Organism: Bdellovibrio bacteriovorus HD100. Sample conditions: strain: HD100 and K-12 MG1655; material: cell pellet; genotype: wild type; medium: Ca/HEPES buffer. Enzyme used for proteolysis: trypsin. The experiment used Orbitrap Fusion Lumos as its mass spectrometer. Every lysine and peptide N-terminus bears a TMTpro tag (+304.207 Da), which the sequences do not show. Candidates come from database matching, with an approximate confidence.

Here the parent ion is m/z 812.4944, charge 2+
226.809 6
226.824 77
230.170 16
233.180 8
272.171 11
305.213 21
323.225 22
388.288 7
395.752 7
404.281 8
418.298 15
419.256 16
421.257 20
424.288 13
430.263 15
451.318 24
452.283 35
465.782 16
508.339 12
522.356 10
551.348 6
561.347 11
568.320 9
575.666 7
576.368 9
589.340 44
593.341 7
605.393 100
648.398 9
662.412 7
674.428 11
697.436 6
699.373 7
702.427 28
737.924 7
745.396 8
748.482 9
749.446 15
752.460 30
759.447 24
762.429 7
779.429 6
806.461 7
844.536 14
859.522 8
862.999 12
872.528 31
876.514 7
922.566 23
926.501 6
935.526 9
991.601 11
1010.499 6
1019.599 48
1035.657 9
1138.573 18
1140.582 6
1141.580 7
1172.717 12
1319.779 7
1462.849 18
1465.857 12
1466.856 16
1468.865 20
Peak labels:
y1 451.318
y2 508.339
y3 605.393
y4 752.460
y6 922.566
y7 1035.657
y8 1172.717
b1 452.283
b2 589.340
b3 702.427
b4 759.447
b5 872.528
b6 1019.599
a1 424.288
a2 561.347
a3 674.428
a5 844.536
a6 991.601
int. HLGL 421.257
whole tag 305.213
Top candidate: FHLGLFPGK, confident
Mods: only the fixed ones
Theoretical neutral mass: 1622.9794 Da
Precursor mass error: -3.2 ppm
Intensity explained: 50%
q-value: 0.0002
From protein: Cytochrome c oxidase subunit III (ctaE, Q6MR13)
Taxon: Bdellovibrio bacteriovorus
Measured neutral mass: 1622.974 Da
Order taken from the database: none